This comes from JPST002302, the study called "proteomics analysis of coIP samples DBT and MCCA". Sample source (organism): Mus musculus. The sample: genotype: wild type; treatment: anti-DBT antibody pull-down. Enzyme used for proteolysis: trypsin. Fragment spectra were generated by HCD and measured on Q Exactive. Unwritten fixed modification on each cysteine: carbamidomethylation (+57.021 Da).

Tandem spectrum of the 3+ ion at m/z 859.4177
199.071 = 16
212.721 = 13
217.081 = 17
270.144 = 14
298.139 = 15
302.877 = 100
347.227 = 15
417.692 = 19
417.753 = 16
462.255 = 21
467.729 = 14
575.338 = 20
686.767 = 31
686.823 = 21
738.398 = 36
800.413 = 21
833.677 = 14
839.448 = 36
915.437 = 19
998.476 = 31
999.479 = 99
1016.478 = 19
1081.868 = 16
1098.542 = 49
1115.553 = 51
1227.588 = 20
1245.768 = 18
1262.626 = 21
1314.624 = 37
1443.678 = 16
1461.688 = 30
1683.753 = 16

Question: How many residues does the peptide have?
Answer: 23 residues long.

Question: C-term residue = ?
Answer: Lysine [K].

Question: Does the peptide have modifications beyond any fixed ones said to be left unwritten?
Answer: Yes, list deamidation on N3.

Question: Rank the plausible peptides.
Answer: KVN[Deamidated]AEGTVDTVFSEVCTYLDSLK - good, 90%

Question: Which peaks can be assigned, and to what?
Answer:
- y3, 347.227
- y4, 462.255
- y5, 575.338
- y6, 738.398
- y7, 839.448
- y8, 999.479
- y9, 1098.542
- y10, 1227.588
- y11, 1314.624
- y12, 1461.688
- b8, 800.413
- b9, 915.437
- b10, 1016.478
- b11, 1115.553
- b12, 1262.626
- y12-H2O, 1443.678
- b10-H2O, 998.476
- internal-DT-H2O, 199.071
- internal-DT, 217.081

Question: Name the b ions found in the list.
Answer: b8, b9, b10, b11 and b12.

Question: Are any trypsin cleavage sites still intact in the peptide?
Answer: Yes; the enzyme missed 1, after K1.

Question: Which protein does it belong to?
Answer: Adenylate kinase isoenzyme 1 (Ak1, Q9R0Y5), residues 172 to 194.

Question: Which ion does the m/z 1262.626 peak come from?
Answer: m/z 1262.626 is labelled b12, which refers to the first 12 residues (KVNAEGTVDTVF), charge 1+.